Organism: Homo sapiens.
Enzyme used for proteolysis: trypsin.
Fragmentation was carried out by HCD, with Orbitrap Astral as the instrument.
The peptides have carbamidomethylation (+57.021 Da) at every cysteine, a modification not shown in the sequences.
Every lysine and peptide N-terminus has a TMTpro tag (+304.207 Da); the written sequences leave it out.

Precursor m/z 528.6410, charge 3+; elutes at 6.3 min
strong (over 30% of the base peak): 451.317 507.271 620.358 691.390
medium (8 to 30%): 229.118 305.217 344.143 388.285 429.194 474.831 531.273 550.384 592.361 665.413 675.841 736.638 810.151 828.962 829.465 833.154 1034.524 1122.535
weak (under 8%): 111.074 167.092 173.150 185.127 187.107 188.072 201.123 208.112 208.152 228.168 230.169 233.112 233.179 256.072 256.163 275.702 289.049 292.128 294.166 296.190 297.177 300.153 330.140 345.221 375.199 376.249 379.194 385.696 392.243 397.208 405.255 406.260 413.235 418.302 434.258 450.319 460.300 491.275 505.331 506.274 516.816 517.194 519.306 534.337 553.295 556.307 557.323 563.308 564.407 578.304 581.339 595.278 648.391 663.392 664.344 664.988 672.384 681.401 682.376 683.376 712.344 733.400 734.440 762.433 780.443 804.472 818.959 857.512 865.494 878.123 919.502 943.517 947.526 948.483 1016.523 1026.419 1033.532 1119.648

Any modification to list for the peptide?
No, none to report.

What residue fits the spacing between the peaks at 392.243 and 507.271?
Gap: 115.028 | Match: aspartate (D) | Residue mass: 115.027

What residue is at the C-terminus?
Lysine, symbol K.

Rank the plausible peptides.
- SDIAIDDVK, probability 99%

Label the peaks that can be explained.
b4 691.390
y1 451.317
b3 620.358
b2 507.271
int IDD 344.143
b7 1034.524
y3 665.413
y2 550.384
a3 592.361
int DI 229.118
b1 392.243
b6 919.502
b5 804.472
int DI-28 201.123
y4 780.443
int DIA 300.153
a4 663.392
y3-17 648.391
y4-18 762.433
y6-17 947.526
int DIAI 413.235
int IA 185.127
b7-18 1016.523

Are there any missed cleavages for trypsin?
No missed cleavages.

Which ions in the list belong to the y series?
y1, y2, y3 and y4.